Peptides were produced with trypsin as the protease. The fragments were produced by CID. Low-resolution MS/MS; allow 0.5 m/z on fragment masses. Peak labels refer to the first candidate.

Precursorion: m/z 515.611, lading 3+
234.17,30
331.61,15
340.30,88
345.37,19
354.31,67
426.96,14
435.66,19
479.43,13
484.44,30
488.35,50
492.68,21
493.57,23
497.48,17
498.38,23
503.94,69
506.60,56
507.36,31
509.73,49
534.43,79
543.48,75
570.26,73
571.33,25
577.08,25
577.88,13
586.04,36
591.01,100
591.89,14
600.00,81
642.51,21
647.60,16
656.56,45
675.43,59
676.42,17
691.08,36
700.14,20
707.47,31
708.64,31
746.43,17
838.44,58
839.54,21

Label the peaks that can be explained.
{"234.17": "y2", "675.43": "y6", "838.44": "y7", "488.35": "y8²⁺", "570.26": "b5", "707.47": "b6", "354.31": "b6²⁺", "435.66": "b7²⁺", "492.68": "b8²⁺", "543.48": "b9²⁺", "600.00": "b10²⁺", "656.56": "b11²⁺", "700.14": "b12²⁺", "479.43": "y8-H2O²⁺", "345.37": "b6-H2O²⁺", "426.96": "b7-H2O²⁺", "647.60": "b11-H2O²⁺", "509.73": "precursor-H2O³⁺", "571.33": "b5+i", "676.42": "y6+i", "839.54": "y7+i"}

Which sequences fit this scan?
1. RLANDHYNTLISK	0.99

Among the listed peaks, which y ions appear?
y2, y6, y7 and y8.

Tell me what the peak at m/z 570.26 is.
The peak at m/z 570.26 belongs to b5, i.e. the first 5 residues (RLAND), charge 1+.